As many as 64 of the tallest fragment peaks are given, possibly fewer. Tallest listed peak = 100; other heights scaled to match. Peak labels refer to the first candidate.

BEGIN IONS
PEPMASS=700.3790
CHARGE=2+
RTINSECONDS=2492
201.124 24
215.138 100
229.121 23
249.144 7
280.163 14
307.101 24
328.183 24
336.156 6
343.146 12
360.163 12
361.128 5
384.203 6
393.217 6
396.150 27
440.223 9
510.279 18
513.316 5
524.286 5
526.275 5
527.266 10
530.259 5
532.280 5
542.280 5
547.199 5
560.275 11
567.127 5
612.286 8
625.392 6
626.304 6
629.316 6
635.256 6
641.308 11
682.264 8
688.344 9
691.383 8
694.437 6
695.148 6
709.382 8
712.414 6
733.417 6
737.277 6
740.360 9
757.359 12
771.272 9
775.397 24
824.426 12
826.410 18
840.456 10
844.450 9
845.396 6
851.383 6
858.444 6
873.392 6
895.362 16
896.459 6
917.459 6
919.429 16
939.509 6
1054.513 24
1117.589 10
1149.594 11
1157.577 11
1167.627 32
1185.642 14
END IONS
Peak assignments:
215.138: y2+ +PV
625.392: y6+
712.414: y7+ +S
229.121: b2+ +DI
328.183: b3+ +V
560.275: b5+ +MT
688.344: b6+ +Q
1185.642: b11+
757.359: b7-H2O+
1054.513: b10-H2O+
1167.627: b11-H2O+
201.124: a2+
532.280: a5+
691.383: precursor-H2O++
Leading candidate: DIVMTQSPLSLPV (0.99)
Mods: none; Calculated monoisotopic mass: 1398.7429 Da; Mass error: +0.4 ppm; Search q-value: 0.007; Observed mass: 1398.743 Da; Order not fixed by the main ion series: D1-I2, M4-T5, P8-L11, P12-V13

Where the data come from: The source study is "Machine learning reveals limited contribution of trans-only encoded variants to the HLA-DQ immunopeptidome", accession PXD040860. organism=Homo sapiens. Recorded for this sample: run type: fraction series; strain: IHW09093; material: HLA-homozygous B lymphoblastoid cells; medium: RPMI with 15% fetal bovine serum and sodium pyruvate; extract: HLA-DQ-bound peptides (SPVL3 antibody affinity eluate); fraction: RP-HPLC fraction 25. Note that the peptides were measured with no protease digestion. Instrument for these spectra: TripleTOF 5600.